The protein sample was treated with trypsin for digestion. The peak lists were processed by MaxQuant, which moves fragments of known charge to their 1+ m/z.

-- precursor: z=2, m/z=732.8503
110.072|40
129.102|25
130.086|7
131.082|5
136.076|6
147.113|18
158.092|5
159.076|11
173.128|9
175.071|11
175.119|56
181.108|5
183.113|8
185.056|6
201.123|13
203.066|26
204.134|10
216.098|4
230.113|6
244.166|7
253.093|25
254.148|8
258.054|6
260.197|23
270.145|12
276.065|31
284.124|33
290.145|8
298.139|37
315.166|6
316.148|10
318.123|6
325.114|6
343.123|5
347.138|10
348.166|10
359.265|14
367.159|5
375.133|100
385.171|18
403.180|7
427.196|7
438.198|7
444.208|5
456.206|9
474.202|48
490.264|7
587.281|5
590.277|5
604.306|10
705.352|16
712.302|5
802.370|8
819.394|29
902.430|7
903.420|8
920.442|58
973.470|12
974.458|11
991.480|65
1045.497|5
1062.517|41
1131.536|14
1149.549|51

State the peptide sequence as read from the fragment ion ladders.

For precursor m/z 732.8503 and charge 2+: neutral mass 1463.686 Da.

y ions, from the C-terminus, starting at water plus a proton (19.018):
y1 175.119: +156.101 = R
y2 290.145: +115.026 = D
y4 490.264: +200.119 = a mass that would fit L/I + S, or T + V
y5 604.306: +114.042 = N
y6 705.352: +101.046 = T
y7 819.394: +114.042 = N
y8 920.442: +101.048 = T
y9 991.480: +71.038 = A
y10 1062.517: +71.037 = A
y11 1149.549: +87.032 = S
MH+ - last y ion: 315.14 = an unresolved gap

For the b series, read from the N-terminus and start from a proton (1.007):
b2 203.066: +202.059 = a mass that would fit A + M, or D + S
b3 316.148: +113.082 = L/I
b4 403.180: +87.032 = S

Putting the steps together: <202.059>LSAATNTN<200.119>DR. This is not a full sequence. Read L as L or I.

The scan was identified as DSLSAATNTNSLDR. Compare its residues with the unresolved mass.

DS accounts for the 202.059 gap (calc. 202.059).
SL accounts for the 200.119 gap (calc. 200.116).
The whole peptide comes to 1463.685 Da, against 1463.686 measured.

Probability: 99%
Peak labels:
internal SA-CO 131.082
y1-NH3 158.092
internal SA 159.076
internal SL-CO 173.128
a2 175.071
y1 175.119
internal SL-H2O 183.113
b2-H2O 185.056
internal SL 201.123
b2 203.066
internal TN 216.098
internal SAA 230.113
y2 290.145
b3-H2O 298.139
internal NSL 315.166
b3 316.148
b4-H2O 385.171
b4 403.180
b5-H2O 456.206
y4 490.264
y5-NH3 587.281
y5 604.306
y6 705.352
y7-NH3 802.370
y7 819.394
y8-H2O 902.430
y8-NH3 903.420
y8 920.442
y9-H2O 973.470
y9-NH3 974.458
y9 991.480
y10-NH3 1045.497
y10 1062.517
y11-H2O 1131.536
y11 1149.549